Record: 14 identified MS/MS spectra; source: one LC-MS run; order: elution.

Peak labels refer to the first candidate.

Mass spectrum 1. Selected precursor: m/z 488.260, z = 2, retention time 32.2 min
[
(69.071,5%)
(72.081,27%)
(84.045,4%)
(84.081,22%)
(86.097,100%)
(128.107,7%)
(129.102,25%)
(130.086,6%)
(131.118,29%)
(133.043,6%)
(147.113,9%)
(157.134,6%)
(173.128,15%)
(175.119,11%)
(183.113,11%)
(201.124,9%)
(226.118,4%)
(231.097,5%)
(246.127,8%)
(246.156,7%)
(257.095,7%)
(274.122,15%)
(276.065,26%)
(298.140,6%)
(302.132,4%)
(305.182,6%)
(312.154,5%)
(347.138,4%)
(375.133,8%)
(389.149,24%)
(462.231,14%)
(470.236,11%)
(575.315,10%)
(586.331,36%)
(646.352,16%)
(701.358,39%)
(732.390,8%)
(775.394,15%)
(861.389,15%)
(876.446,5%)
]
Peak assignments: 175.119 (y_1 +R); 246.156 (y_2 +A); 462.231 (y_4 +SE); 575.315 (y_5 +I); 646.352 (y_6 +A); 775.394 (y_7 +E); 876.446 (y_8 +T); 201.124 (b_2 +VT); 183.113 (b_2-18); 312.154 (b_3-18); 173.128 (a_2); 231.097 (internal TE); 302.132 (internal TEA); 72.081 (Imm-V); 84.045 (Imm-E-18); 86.097 (Imm-L/I)
Call: VTEAISEAR (0.99)
Theoretical neutral mass: 974.5033 Da | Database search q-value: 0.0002 | Residues the ladder does not order: S6-E7
Probably co-isolated: IC[Carbamidomethyl]DVPTNR (2+, m/z 487.74): 274.122 (b_2); 389.149 (b_3); 586.331 (y_5); 701.358 (y_6); 861.389 (y_7)

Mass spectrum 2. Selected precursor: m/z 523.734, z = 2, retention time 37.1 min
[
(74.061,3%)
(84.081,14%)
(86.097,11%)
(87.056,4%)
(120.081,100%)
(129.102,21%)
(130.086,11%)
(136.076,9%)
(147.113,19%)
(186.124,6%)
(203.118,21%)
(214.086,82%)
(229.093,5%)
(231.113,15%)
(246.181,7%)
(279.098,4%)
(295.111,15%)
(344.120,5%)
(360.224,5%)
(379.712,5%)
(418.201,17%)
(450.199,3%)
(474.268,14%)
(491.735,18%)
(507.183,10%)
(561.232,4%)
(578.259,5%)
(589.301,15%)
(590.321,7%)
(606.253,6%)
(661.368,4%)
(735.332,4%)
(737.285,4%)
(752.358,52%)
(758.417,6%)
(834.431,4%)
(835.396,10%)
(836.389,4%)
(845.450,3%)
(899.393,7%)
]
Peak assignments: 147.113 (y_1 +K); 246.181 (y_2 +V); 360.224 (y_3 +N); 474.268 (y_4 +N); 752.358 (y_6 +YD); 899.393 (y_7 +M[Oxidation]); 450.199 (y_7^2); 295.111 (b_2 +FM[Oxidation]); 129.102 (y_1-18); 130.086 (y_1-17); 735.332 (y_6-17); 835.396 (y_7-64); 418.201 (y_7-64^2); 231.113 (b_2-64); 737.285 (b_6-64); 491.735 (precursor-64^2); 229.093 (internal NN); 279.098 (internal YD); 344.120 (internal DNN); 507.183 (internal YDNN); 84.081 (Imm-K-17); 87.056 (Imm-N); 120.081 (Imm-F); 136.076 (Imm-Y)
Call: FM[Oxidation]YDNNVK (0.99)
Theoretical neutral mass: 1045.4539 Da | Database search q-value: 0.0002 | Residues the ladder does not order: Y3-D4

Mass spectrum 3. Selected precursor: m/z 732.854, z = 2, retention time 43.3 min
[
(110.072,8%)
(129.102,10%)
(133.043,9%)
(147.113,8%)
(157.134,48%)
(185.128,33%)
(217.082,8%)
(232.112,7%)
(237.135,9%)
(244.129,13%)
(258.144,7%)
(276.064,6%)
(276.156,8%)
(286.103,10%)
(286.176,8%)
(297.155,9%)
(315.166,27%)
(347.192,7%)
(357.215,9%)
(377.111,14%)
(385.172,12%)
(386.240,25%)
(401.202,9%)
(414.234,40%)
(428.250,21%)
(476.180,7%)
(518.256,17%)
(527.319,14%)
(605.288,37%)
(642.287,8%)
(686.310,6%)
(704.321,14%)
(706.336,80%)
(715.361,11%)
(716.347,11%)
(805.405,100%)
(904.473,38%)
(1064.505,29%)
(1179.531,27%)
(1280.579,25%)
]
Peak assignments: 147.113 (y_1 +K); 276.156 (y_2 +E); 347.192 (y_3 +A); 518.256 (y_5 +GN); 605.288 (y_6 +S); 706.336 (y_7 +T); 805.405 (y_8 +V); 904.473 (y_9 +V); 1064.505 (y_10 +C[Carbamidomethyl]); 1179.531 (y_11 +D); 1280.579 (y_12 +T); 185.128 (b_2 +AL); 286.176 (b_3 +T); 401.202 (b_4 +D); 129.102 (y_1-18); 258.144 (y_2-18); 642.287 (b_6-18); 157.134 (a_2); 217.082 (internal TD); 276.064 (internal DC[Carbamidomethyl]); 377.111 (internal TDC[Carbamidomethyl]); 476.180 (internal TDC[Carbamidomethyl]V); 133.043 (Imm-C(cam))
Call: ALTDC[Carbamidomethyl]VVTSGNAEK (0.99)
Theoretical neutral mass: 1463.6926 Da | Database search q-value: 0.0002 | Residues the ladder does not order: A1-L2, G10-N11

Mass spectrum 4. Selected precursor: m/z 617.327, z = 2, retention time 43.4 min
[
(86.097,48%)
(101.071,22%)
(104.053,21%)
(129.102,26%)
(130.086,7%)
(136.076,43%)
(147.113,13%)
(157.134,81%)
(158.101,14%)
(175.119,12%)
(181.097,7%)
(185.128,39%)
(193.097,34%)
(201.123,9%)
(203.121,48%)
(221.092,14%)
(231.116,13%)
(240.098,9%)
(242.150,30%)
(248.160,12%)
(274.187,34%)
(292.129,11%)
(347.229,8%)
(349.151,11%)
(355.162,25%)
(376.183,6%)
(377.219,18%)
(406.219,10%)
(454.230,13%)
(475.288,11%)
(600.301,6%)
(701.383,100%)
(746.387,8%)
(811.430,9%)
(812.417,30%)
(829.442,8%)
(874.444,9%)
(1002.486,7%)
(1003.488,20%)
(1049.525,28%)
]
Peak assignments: 147.113 (y_1 +K); 248.160 (y_2 +T); 347.229 (y_3 +V); 475.288 (y_4 +Q); 701.383 (y_6 +PE); 829.442 (y_7 +Q); 1049.525 (y_9 +GY); 185.128 (b_2 +AL); 242.150 (b_3 +G); 129.102 (y_1-18); 130.086 (y_1-17); 811.430 (y_7-18); 812.417 (y_7-17); 406.219 (y_7-18^2); 157.134 (a_2); 193.097 (internal GY-28); 201.123 (internal VT); 221.092 (internal GY); 292.129 (internal YQ); 349.151 (internal GYQ); 355.162 (internal QPE); 454.230 (internal PEQV); 86.097 (Imm-L/I); 101.071 (Imm-Q); 136.076 (Imm-Y)
Call: ALGYQPEQVTK (0.99)
Theoretical neutral mass: 1232.6401 Da | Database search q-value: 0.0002 | Residues the ladder does not order: A1-L2, P6-E7

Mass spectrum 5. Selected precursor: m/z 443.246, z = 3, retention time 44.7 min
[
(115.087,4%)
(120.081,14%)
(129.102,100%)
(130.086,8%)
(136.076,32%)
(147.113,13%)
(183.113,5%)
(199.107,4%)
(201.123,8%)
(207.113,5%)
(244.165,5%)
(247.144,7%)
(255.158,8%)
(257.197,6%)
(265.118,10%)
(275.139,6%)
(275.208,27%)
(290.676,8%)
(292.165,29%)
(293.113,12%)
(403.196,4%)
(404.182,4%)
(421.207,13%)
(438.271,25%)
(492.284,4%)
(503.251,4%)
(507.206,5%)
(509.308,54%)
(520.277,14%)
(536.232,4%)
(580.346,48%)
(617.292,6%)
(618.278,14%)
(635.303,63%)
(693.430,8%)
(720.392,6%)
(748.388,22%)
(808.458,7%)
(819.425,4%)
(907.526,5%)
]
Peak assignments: 147.113 (y_1 +K); 275.208 (y_2 +K); 438.271 (y_3 +Y); 509.308 (y_4 +A); 255.158 (y_4^2); 580.346 (y_5 +A); 290.676 (y_5^2); 693.430 (y_6 +L); 808.458 (y_7 +D); 907.526 (y_8 +V); 292.165 (b_2 +KY); 421.207 (b_3 +E); 520.277 (b_4 +V); 635.303 (b_5 +D); 748.388 (b_6 +L); 819.425 (b_7 +A); 129.102 (y_1-18); 130.086 (y_1-17); 257.197 (y_2-18); 492.284 (y_4-17); 275.139 (b_2-17); 403.196 (b_3-18); 404.182 (b_3-17); 503.251 (b_4-17); 617.292 (b_5-18); 618.278 (b_5-17); 720.392 (a_6); 265.118 (internal YE-28); 293.113 (internal YE); 507.206 (internal YEVD); 136.076 (Imm-Y)
Call: KYEVDLAAYKK (0.99)
Theoretical neutral mass: 1326.7184 Da | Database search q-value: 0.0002 | Residues the ladder does not order: K1-Y2

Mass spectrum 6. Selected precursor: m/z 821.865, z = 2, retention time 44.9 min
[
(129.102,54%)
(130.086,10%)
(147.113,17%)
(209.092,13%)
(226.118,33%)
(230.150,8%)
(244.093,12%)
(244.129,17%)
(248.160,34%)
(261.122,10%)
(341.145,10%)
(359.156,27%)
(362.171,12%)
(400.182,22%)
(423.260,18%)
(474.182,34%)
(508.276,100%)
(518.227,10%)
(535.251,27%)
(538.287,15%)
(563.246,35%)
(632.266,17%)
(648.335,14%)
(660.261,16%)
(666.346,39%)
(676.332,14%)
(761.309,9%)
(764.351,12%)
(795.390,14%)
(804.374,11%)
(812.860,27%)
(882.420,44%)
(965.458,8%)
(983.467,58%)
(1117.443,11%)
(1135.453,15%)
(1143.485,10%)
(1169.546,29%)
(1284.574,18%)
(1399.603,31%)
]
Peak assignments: 147.113 (y_1 +K); 248.160 (y_2 +T); 508.276 (y_4 +PY); 666.346 (y_6 +GT); 795.390 (y_7 +E); 882.420 (y_8 +S); 983.467 (y_9 +T); 1169.546 (y_10 +W); 1284.574 (y_11 +D); 1399.603 (y_12 +D); 764.351 (y_13^2 +K); 244.129 (b_2 +DK); 359.156 (b_3 +D); 474.182 (b_4 +D); 660.261 (b_5 +W); 761.309 (b_6 +T); 1135.453 (b_10); 129.102 (y_1-18); 130.086 (y_1-17); 230.150 (y_2-18); 648.335 (y_6-18); 965.458 (y_9-18); 226.118 (b_2-18); 341.145 (b_3-18); 1117.443 (b_10-18); 632.266 (a_5); 812.860 (precursor-18^2); 261.122 (internal PY); 362.171 (internal TPY)
Call: DKDDWTSEGTPYTK (0.99)
Theoretical neutral mass: 1641.7158 Da | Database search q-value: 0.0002 | Residues the ladder does not order: G9-T10, P11-Y12

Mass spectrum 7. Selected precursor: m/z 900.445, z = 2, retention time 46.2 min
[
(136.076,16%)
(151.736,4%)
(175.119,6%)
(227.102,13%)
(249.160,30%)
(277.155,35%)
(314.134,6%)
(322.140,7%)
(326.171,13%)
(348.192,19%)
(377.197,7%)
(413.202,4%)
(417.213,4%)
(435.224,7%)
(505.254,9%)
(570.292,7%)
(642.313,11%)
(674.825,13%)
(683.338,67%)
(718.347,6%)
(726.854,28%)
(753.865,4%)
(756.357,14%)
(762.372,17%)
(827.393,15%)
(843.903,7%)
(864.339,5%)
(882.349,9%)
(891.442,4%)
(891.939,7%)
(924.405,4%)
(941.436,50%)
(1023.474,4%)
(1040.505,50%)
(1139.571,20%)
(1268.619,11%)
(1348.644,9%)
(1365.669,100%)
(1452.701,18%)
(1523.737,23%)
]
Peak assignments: 175.119 (y_1 +R); 377.197 (y_3 +AM); 505.254 (y_4 +Q); 642.313 (y_5 +H); 756.357 (y_6 +N); 827.393 (y_7 +A); 941.436 (y_8 +N); 1040.505 (y_9 +V); 1139.571 (y_10 +V); 570.292 (y_10^2); 1268.619 (y_11 +E); 1365.669 (y_12 +P); 683.338 (y_12^2); 1452.701 (y_13 +S); 726.854 (y_13^2); 1523.737 (y_14 +A); 762.372 (y_14^2); 843.903 (y_15^2 +Y); 277.155 (b_2 +IY); 348.192 (b_3 +A); 435.224 (b_4 +S); 924.405 (y_8-17); 1023.474 (y_9-17); 1348.644 (y_12-17); 674.825 (y_12-17^2); 718.347 (y_13-17^2); 753.865 (y_14-17^2); 417.213 (b_4-18); 249.160 (a_2); 891.442 (precursor-18^2); 891.939 (precursor-17^2); 227.102 (internal PE); 314.134 (internal SPE); 322.140 (internal YAS); 326.171 (internal PEV); 413.202 (internal SPEV); 136.076 (Imm-Y)
Call: IYASPEVVNANHQAMR (0.99)
Theoretical neutral mass: 1798.8785 Da | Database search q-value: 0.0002 | Residues the ladder does not order: A14-M15

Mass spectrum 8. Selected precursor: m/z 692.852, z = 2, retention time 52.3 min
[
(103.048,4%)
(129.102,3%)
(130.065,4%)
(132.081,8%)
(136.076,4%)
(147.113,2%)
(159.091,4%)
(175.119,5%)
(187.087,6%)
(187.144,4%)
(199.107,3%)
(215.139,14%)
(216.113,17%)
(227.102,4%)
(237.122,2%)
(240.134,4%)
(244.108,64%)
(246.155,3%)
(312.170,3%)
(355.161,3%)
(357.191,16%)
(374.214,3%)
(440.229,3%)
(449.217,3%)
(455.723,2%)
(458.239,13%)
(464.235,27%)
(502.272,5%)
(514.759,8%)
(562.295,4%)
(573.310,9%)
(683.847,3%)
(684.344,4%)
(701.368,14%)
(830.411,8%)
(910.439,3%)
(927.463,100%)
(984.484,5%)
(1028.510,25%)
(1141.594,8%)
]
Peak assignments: 175.119 (y_1 +R); 246.155 (y_2 +A); 374.214 (y_3 +Q); 502.272 (y_4 +Q); 573.310 (y_5 +A); 701.368 (y_6 +Q); 830.411 (y_7 +E); 927.463 (y_8 +P); 464.235 (y_8^2); 1028.510 (y_9 +T); 514.759 (y_9^2); 1141.594 (y_10 +L); 244.108 (b_2 +GW); 357.191 (b_3 +L); 458.239 (b_4 +T); 910.439 (y_8-17); 455.723 (y_8-17^2); 562.295 (y_10-18^2); 440.229 (b_4-18); 216.113 (a_2); 683.847 (precursor-18^2); 187.144 (internal LT-28); 199.107 (internal TP); 215.139 (internal LT); 227.102 (internal PE); 355.161 (internal PEQ); 159.091 (Imm-W); 684.344 (precursor-18^2 M+1)
Call: GWLTPEQAQQAR (0.99)
Theoretical neutral mass: 1383.6895 Da | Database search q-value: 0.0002 | Residues the ladder does not order: G1-W2

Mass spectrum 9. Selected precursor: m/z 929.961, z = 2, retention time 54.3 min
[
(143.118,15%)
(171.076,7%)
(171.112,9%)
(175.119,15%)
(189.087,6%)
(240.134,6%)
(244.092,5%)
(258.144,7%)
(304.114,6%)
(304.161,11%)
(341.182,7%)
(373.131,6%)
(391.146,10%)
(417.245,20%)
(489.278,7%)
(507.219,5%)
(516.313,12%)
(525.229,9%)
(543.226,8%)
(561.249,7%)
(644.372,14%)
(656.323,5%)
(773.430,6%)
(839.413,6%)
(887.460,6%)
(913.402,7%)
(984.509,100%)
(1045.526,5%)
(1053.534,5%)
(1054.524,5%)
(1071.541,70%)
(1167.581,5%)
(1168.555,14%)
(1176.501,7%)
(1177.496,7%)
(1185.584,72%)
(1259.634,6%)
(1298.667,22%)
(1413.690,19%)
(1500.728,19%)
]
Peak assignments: 175.119 (y_1 +R); 304.161 (y_2 +E); 417.245 (y_3 +L); 516.313 (y_4 +V); 644.372 (y_5 +Q); 887.460 (y_7 +NE); 984.509 (y_8 +P); 1071.541 (y_9 +S); 1185.584 (y_10 +N); 1298.667 (y_11 +L); 1413.690 (y_12 +D); 1500.728 (y_13 +S); 171.112 (b_2 +GI); 258.144 (b_3 +S); 561.249 (b_6 +TSD); 1053.534 (y_9-18); 1054.524 (y_9-17); 1167.581 (y_10-18); 1168.555 (y_10-17); 240.134 (b_3-18); 341.182 (b_4-18); 656.323 (b_7-18); 143.118 (a_2); 171.076 (internal ST-18); 189.087 (internal ST); 244.092 (internal NE); 304.114 (internal TSD); 391.146 (internal STSD)
Call: GISTSDLNSPNEQVLER (0.99)
Theoretical neutral mass: 1857.9068 Da | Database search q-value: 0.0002 | Residues the ladder does not order: G1-I2, N11-E12

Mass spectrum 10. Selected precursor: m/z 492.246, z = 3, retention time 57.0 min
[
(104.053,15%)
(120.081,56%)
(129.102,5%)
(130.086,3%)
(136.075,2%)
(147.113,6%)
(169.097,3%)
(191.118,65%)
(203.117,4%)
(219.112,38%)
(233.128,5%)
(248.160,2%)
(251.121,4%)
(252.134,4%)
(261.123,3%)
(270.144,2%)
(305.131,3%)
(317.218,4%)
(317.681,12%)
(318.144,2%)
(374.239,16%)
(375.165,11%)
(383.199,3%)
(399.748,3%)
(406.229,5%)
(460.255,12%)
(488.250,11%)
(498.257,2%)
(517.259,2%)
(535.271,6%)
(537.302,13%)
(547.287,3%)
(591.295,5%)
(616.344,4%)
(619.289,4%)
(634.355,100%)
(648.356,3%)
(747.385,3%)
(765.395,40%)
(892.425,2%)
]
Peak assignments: 147.113 (y_1 +K); 248.160 (y_2 +T); 406.229 (y_4 +SA); 535.271 (y_5 +E); 648.356 (y_6 +L); 892.425 (y_8 +DE); 129.102 (y_1-18); 130.086 (y_1-17); 517.259 (y_5-18); 270.144 (a_3)
Call: EAPATIDELESATK (0.90)
Theoretical neutral mass: 1473.7199 Da | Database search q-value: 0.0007 | Residues the ladder does not order: E1-I6, D7-E8, S11-A12
Probably co-isolated: AFMPYGGIK (2+, m/z 492.25): 219.112 (b_2); 317.218 (y_3); 374.239 (y_4); 537.302 (y_5); 634.355 (y_6); 765.395 (y_7)

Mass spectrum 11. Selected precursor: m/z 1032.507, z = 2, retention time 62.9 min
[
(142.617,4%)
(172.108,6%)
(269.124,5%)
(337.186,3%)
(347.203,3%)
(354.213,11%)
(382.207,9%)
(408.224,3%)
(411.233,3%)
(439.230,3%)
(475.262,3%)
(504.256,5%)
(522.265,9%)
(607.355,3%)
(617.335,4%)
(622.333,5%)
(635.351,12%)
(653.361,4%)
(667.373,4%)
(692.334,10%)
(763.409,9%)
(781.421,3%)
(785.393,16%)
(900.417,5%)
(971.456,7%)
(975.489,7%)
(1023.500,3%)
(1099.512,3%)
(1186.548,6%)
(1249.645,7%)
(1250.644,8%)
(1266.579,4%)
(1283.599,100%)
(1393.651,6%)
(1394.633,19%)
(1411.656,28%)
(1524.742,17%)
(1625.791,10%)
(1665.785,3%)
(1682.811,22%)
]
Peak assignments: 347.203 (y_3 +ATR); 475.262 (y_4 +Q); 622.333 (y_5 +F); 785.393 (y_6 +Y); 900.417 (y_7 +D); 971.456 (y_8 +A); 1099.512 (y_9 +Q); 1186.548 (y_10 +S); 1283.599 (y_11 +P); 1411.656 (y_12 +Q); 1524.742 (y_13 +I); 1625.791 (y_14 +T); 1682.811 (y_15 +G); 975.489 (y_18^2 +PGL); 269.124 (b_4); 382.207 (b_5 +L); 439.230 (b_6 +G); 653.361 (b_8 +TI); 781.421 (b_9 +Q); 1266.579 (y_11-17); 1393.651 (y_12-18); 1394.633 (y_12-17); 1665.785 (y_15-17); 522.265 (b_7-18); 635.351 (b_8-18); 763.409 (b_9-18); 354.213 (a_5); 411.233 (a_6); 1023.500 (precursor-18^2)
Call: GGPGLGTIQPSQADYFQATR (0.99)
Theoretical neutral mass: 2063.0072 Da | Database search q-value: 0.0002 | Residues the ladder does not order: P3-G4, A18-R20

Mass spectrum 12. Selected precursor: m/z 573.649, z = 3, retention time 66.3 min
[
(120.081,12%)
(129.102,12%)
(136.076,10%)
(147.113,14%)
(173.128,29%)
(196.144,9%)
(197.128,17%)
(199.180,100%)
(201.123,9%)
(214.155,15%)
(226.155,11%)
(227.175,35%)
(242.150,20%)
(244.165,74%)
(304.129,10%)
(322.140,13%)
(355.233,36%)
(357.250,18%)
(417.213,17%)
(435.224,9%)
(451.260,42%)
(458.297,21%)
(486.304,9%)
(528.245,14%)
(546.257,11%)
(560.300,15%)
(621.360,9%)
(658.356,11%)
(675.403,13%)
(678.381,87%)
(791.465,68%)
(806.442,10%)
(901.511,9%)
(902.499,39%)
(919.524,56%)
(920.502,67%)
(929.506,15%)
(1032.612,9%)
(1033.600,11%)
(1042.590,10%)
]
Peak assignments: 147.113 (y_1 +K); 486.304 (y_4 +PNK); 929.506 (y_8); 1042.590 (y_9 +I); 201.123 (b_2 +SI); 129.102 (y_1-18); 173.128 (a_2); 120.081 (Imm-F)
Call: SIFETVISVEQPNKK (0.90)
Theoretical neutral mass: 1717.9251 Da | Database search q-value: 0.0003 | Residues the ladder does not order: S1-I2, F3-V6, S8-Q11, P12-K14
Probably co-isolated: LLQIGYTLPK (2+, m/z 573.35): 227.175 (b_2); 244.165 (y_2); 355.233 (b_3); 357.250 (y_3); 458.297 (y_4); 621.360 (y_5); 678.381 (y_6); 791.465 (y_7); 919.524 (y_8); 1032.612 (y_9)

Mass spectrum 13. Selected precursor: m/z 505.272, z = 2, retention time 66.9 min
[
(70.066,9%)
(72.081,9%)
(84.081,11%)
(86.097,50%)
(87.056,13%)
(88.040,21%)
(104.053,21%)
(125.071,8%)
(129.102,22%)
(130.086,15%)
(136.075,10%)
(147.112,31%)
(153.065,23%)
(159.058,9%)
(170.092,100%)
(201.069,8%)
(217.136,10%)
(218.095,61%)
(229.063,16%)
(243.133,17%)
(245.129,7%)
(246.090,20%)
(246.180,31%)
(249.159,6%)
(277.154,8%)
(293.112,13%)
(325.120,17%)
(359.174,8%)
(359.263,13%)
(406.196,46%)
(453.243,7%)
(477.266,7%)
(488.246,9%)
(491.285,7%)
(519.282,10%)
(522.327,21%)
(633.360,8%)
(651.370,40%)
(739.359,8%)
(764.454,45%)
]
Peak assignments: 147.112 (y_1 +K); 246.180 (y_2 +V); 359.263 (y_3 +I); 522.327 (y_4 +Y); 651.370 (y_5 +E); 764.454 (y_6 +L); 246.090 (b_2 +NM); 359.174 (b_3 +L); 129.102 (y_1-18); 130.086 (y_1-17); 633.360 (y_5-18); 229.063 (b_2-17); 87.056 (a_1); 218.095 (a_2); 243.133 (internal LE); 249.159 (internal YI-28); 277.154 (internal YI); 293.112 (internal EY); 406.196 (internal LEY); 519.282 (internal LEYI); 72.081 (Imm-V); 84.081 (Imm-K-17); 86.097 (Imm-L/I); 104.053 (Imm-M); 136.075 (Imm-Y)
Call: NMLEYIVK (0.99)
Theoretical neutral mass: 1008.5314 Da | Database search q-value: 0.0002 | Residues the ladder does not order: N1-M2

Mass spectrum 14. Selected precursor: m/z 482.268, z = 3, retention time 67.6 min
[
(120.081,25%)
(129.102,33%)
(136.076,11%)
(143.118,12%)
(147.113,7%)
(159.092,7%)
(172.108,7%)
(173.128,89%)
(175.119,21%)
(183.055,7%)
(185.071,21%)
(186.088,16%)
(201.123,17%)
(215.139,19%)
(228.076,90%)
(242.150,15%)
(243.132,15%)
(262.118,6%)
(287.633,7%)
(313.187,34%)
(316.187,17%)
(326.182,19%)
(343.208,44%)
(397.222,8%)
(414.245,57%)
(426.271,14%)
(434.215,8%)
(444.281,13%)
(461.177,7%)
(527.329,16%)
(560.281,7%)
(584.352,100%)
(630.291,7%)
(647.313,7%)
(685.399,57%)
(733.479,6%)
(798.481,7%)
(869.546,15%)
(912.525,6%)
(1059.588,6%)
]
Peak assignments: 175.119 (y_1 +R); 343.208 (y_3 +PA); 172.108 (y_3^2); 414.245 (y_4 +A); 527.329 (y_5 +I); 584.352 (y_6 +G); 685.399 (y_7 +T); 798.481 (y_8 +L); 912.525 (y_9 +N); 1059.588 (y_10 +F); 201.123 (b_2 +SI); 647.313 (b_6); 326.182 (y_3-17); 397.222 (y_4-17); 630.291 (b_6-17); 173.128 (a_2); 186.088 (internal GQ); 215.139 (internal LT); 242.150 (internal GIA); 262.118 (internal FN); 120.081 (Imm-F)
Call: SIGQFNLTGIAPAR (0.99)
Theoretical neutral mass: 1443.7834 Da | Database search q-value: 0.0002 | Residues the ladder does not order: S1-I2, G3-Q4, P12-A13

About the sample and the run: The sample originates from Segatella baroniae B14. Prevotella bryantii B14 was grown anaerobically with or without monensin (ethanol vehicle control) and sampled over 72 h for label-free proteomics. The design compares monensin-treated and control cultures across time points, with triplicate cultures. Protein extraction, SDS-PAGE, in-gel tryptic digest, STAGE tips; nano-LC (C18, 110 min gradient) on Q Exactive HF-X, label-free quantification with MaxQuant. Sample details: strain: B14; material: cells; medium: M2-B. Cleaved with trypsin. Ions fragmented via HCD.